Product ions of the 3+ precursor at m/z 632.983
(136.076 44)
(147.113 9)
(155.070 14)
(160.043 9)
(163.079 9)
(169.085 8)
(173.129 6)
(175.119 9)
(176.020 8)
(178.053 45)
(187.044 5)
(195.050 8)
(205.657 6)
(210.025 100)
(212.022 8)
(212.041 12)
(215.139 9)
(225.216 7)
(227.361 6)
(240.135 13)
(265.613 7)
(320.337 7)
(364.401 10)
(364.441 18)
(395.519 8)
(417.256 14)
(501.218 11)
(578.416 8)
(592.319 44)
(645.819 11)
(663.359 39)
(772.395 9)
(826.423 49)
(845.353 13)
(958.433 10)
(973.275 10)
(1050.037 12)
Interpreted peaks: immonium Y at 136.076; y1 at 175.119; a2 at 215.139; b4 at 501.218; y5 at 592.319; y6 at 663.359; y7 at 826.423; b9 at 958.433
Potential peptides:
1. IEEELGSEAIYAGVNFR | strong
PTMs: none
Matched intensity: 35%
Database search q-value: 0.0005
Observed mass: 1895.927 Da
Order taken from the database: I1-E4, L5-A9, G13-F16

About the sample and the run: The sample comes from Arabidopsis thaliana. Peptides were generated by digestion with trypsin. MS/MS on Q Exactive, fragmentation by HCD.